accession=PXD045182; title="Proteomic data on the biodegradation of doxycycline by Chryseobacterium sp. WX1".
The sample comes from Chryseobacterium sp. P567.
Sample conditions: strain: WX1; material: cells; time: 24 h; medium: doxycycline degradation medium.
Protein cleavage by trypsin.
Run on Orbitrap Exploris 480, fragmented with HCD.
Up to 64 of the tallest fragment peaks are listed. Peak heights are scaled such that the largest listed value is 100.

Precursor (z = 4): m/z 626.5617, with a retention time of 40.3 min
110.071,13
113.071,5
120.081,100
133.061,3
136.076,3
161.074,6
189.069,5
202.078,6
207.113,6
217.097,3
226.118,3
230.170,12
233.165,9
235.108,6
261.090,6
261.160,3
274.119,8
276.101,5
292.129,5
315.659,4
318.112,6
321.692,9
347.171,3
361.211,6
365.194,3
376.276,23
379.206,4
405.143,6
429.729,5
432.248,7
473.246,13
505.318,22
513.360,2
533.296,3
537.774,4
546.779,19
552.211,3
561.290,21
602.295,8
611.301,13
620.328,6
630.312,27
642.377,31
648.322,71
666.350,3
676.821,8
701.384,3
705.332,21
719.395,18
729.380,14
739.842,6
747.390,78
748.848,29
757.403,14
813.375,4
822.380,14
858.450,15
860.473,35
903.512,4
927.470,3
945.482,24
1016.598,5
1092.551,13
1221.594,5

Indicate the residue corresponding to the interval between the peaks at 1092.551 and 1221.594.
Gap 129.043: glutamate (E), residue mass 129.043.

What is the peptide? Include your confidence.
(tmt)-MAESVLFSGMEFSTDHEK(tmt) (0.99)

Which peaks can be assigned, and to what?
imm. H: 110.071
imm. F: 120.081
int. GM-CO: 161.074
int. GM: 189.069
int. FS-CO: 207.113
int. FS-H2O: 217.097
intact tag: 230.170
int. LF-CO: 233.165
int. FS: 235.108
int. ME: 261.090
int. LF: 261.160
int. FSG-H2O: 274.119
int. SGM: 276.101
int. FSG: 292.129
int. GME: 318.112
y3++: 321.692
b1: 361.211
y1: 376.276
y4++: 379.206
int. SGME: 405.143
y5++: 429.729
b2: 432.248
y6++: 473.246
y2: 505.318
a3: 533.296
y7-H2O++: 537.774
y7++: 546.779
b3: 561.290
y8-H2O++: 602.295
y8++: 611.301
a4: 620.328
b4-H2O: 630.312
y3: 642.377
b4: 648.322
y9++: 676.821
y10++: 705.332
a5: 719.395
b5-H2O: 729.380
y11-H2O++: 739.842
b5: 747.390
y11++: 748.848
y4: 757.403
y12-H2O++: 813.375
y12++: 822.380
y5: 858.450
b6: 860.473
y6-H2O: 927.470
y6: 945.482
y7: 1092.551
y8: 1221.594

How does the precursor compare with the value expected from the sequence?
Since the calculated m/z is 626.5617, the error works out to 0.0 ppm.

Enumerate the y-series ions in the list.
y1, y2, y3, y4, y5, y6, y7, y8, y9, y10, y11 and y12.